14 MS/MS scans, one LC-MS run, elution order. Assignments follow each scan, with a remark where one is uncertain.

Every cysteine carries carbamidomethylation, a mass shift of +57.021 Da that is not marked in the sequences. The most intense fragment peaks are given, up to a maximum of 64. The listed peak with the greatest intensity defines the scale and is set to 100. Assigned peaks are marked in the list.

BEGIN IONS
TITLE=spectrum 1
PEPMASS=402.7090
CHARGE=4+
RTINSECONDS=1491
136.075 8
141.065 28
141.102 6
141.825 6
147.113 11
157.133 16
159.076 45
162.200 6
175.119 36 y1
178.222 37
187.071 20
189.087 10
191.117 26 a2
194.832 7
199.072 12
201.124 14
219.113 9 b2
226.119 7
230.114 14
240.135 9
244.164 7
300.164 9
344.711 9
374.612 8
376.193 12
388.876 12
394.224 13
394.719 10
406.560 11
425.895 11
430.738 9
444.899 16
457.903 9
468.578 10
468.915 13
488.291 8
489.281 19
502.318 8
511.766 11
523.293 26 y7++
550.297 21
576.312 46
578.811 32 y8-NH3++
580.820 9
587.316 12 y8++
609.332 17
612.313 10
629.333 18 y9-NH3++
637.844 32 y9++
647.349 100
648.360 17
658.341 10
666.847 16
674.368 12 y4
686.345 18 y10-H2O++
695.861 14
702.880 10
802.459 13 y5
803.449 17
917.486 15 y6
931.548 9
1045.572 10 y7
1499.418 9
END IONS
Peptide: FADTQKDKEQK[GG]R [highly likely, 85%]; FADTQK[GG]DKEQKR [less likely, 10%]; FADTQKDK[GG]EQKR [less likely, 5%]
The fragments leave the site open.
Mods: a diglycine remnant of ubiquitin on K11
Elemental formula: C67H110N22O24
Theoretical neutral mass: 1606.8063 Da
Explained intensity: 25%

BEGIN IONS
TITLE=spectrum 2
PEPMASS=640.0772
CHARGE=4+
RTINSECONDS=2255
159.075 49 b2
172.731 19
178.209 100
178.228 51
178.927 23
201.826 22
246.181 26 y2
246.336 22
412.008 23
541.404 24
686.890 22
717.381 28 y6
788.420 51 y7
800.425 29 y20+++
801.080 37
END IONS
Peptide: SAAAVK[GG]NEKEQKNQEADVQEVK [less likely, 20%]; SAAAVKNEK[GG]EQKNQEADVQEVK [less likely, 20%]; SAAAVKNEKEQK[GG]NQEADVQEVK [less likely, 20%]; none of these [about even, 40%]
The fragments leave the site open.

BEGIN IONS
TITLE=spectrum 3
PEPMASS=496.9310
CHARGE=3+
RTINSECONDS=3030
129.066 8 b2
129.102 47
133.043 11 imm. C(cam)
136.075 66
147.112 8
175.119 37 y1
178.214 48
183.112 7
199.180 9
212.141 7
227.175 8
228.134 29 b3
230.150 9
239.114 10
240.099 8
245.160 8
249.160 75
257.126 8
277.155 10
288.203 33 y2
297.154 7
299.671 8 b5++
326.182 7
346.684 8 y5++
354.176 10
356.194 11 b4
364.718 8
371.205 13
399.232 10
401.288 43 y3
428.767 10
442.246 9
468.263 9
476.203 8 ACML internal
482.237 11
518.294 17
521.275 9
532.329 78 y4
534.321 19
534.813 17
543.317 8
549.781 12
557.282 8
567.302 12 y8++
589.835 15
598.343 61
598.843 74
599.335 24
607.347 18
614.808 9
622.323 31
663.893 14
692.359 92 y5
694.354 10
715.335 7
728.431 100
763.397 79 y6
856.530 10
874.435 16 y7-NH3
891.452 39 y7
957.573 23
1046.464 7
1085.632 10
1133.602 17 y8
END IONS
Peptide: AGVQK[GG]QACMLIR [almost certain, 99%]
Mods: a diglycine remnant of ubiquitin on K5
Elemental formula: C61H109N21O18S2
Theoretical neutral mass: 1487.7701 Da
Explained intensity: 36%

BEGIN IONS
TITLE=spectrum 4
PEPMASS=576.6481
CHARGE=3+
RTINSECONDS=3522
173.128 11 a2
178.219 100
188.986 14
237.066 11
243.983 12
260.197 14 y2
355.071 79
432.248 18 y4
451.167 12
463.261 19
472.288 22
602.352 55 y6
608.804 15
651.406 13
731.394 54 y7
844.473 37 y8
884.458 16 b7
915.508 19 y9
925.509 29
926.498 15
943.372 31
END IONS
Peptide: LSQNK[GG]QALEGLGDLK [highly likely, 90%]
Mods: a diglycine remnant of ubiquitin on K5
Elemental formula: C73H126N22O26
Theoretical neutral mass: 1726.9214 Da
Explained intensity: 37%

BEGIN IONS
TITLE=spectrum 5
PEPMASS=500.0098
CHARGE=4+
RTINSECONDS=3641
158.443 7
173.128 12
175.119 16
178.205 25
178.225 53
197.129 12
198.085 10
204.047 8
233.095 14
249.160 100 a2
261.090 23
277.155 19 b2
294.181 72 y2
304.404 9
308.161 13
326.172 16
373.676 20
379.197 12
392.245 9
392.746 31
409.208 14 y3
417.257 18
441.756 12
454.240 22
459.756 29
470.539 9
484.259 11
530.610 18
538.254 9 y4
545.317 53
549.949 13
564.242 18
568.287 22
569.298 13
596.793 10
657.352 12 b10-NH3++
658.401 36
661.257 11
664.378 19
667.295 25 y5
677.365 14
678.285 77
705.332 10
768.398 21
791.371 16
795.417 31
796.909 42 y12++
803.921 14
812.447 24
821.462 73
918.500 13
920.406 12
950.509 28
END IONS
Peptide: YLQSVRPLMK[GG]EEDFK [highly likely, 90%]
Mods: a diglycine remnant of ubiquitin on K10
Elemental formula: C89H141N23O27S
Theoretical neutral mass: 1996.0088 Da
Explained intensity: 24%

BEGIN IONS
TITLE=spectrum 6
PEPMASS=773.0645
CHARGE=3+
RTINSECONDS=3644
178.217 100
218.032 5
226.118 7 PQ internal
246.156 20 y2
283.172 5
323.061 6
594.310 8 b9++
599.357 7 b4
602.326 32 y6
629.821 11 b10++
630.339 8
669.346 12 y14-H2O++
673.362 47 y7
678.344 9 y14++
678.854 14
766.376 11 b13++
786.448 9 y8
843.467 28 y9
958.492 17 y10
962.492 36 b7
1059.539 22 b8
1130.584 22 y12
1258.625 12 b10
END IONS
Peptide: KEVK[GG]YEAPQATDGLAGALDAR [about even, 60%]; K[GG]EVKYEAPQATDGLAGALDAR [about even, 40%]
The fragments leave the site open.

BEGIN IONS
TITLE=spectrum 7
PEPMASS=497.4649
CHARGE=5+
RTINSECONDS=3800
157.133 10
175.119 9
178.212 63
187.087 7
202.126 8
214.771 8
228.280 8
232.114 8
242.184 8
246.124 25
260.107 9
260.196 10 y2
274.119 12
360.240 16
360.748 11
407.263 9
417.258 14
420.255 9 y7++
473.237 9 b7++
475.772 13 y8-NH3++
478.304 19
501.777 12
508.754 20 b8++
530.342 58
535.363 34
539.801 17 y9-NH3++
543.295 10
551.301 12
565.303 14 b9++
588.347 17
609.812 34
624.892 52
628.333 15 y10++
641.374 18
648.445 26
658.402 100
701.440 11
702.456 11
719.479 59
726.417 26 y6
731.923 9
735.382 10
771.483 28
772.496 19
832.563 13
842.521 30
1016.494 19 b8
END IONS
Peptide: K[GG]DETKTQAIVCQQLDLTHLK [more likely than not, 80%]; KDETK[GG]TQAIVCQQLDLTHLK [less likely, 5%]
The fragments leave the site open.

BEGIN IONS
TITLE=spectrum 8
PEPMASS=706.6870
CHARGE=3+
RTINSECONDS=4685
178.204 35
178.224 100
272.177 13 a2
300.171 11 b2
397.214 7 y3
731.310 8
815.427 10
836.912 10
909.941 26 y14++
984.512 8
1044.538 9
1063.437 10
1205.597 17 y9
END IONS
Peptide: LWFTLDHPPK[GG]DWAYSK [about even, 60%]; none of these [about even, 40%]

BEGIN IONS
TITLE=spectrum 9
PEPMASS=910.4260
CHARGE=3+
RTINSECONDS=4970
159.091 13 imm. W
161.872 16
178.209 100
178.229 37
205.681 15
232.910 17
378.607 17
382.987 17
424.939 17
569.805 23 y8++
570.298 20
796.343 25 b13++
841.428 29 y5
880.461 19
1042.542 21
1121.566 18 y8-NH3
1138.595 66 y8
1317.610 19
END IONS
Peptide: CSSMHFLVAEWNEPSINFYK[GG]R [about even, 60%]; none of these [about even, 40%]

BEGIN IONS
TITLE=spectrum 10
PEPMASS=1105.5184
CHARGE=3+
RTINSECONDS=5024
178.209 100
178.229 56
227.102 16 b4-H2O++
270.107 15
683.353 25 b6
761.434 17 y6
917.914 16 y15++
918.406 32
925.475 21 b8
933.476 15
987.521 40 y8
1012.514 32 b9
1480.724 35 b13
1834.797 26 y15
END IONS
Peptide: HGFELVELSPEELPEEDDDFPESTGVK[GG]R [about even, 60%]; none of these [about even, 40%]

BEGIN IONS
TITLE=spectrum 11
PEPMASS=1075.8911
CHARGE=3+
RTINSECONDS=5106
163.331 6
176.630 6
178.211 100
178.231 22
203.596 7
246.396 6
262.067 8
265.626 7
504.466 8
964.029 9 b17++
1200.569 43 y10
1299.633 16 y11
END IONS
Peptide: AK[GG]NPTDKPVIGISTYNIVPFEAGQYFNK [less likely, 35%]; AKNPTDK[GG]PVIGISTYNIVPFEAGQYFNK [less likely, 25%]; none of these [about even, 40%]
The fragments leave the site open.

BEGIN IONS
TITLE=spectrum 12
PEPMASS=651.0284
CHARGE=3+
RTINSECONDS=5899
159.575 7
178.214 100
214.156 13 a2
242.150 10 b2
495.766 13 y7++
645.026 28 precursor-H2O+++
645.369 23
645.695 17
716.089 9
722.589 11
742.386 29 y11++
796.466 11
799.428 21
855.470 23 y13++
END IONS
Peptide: QLLLFQFAHHLELWR [about even, 60%]; none of these [about even, 40%]

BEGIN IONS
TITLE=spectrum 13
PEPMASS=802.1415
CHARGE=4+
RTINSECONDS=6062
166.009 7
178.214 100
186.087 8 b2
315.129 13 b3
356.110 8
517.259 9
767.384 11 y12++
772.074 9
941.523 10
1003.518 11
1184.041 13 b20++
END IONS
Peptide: NAEIGNK[GG]DFELDVLEEAYTTEHWLVR [about even, 60%]; none of these [about even, 40%]

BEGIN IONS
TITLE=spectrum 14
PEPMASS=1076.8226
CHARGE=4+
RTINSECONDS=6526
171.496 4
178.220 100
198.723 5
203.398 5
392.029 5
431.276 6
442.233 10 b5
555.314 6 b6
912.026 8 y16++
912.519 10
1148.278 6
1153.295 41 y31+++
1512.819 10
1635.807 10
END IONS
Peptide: AEVAAIYEPPQIGTQNSLELLEDPK[GG]AEVVDEIAAKLGLR [about even, 45%]; AEVAAIYEPPQIGTQNSLELLEDPKAEVVDEIAAK[GG]LGLR [less likely, 15%]; none of these [about even, 40%]
The fragments leave the site open.

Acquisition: Sample origin: Homo sapiens. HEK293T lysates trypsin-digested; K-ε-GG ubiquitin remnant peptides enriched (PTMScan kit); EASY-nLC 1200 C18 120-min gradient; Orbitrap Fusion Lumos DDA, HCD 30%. The sample: strain: HEK293T; material: cells; genotype: mysterin wild type overexpression; extract: K-ε-GG ubiquitin remnant peptide enrichment. Proteins were cut into peptides with trypsin. Fragmentation was carried out by HCD, with Orbitrap Fusion Lumos as the instrument.